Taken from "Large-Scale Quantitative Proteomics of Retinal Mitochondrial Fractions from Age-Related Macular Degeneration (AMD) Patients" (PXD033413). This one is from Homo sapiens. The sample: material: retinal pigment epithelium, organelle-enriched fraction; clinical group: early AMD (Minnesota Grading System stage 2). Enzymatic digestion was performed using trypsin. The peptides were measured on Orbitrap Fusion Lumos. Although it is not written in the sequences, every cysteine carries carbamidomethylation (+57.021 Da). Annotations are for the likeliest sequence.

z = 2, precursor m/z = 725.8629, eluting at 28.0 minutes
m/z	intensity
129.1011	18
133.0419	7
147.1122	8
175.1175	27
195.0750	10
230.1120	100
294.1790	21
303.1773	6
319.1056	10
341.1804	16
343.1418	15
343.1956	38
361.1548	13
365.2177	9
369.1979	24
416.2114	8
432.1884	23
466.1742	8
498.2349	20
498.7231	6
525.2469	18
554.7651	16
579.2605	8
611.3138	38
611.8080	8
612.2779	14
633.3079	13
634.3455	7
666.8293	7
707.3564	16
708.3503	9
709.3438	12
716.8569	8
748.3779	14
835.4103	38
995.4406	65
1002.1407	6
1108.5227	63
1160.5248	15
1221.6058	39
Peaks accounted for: {"b2": 230.1120, "y8": 995.4406, "y9": 1108.5227, "y10": 1221.6058, "y7": 835.4103, "b3": 343.1956, "y1": 175.1175, "y3": 369.1979, "y4": 498.2349, "y9++": 554.7651, "y6": 748.3779, "parent-H2O++": 716.8569, "immonium C(cam)": 133.0419}
Leading candidate: TQILCSHLEGHR
Estimated confidence: 0.99
Modifications: only the fixed ones | Calculated monoisotopic mass: 1449.7147 Da | Mass error: -2.4 ppm | Matched intensity: 57% | Bonds covered: 8 of 11 | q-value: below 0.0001 | Species: Homo sapiens | Precursor neutral mass: 1449.711 Da | Residues whose order the peaks leave open: T1-Q2, H7-L8, G10-H11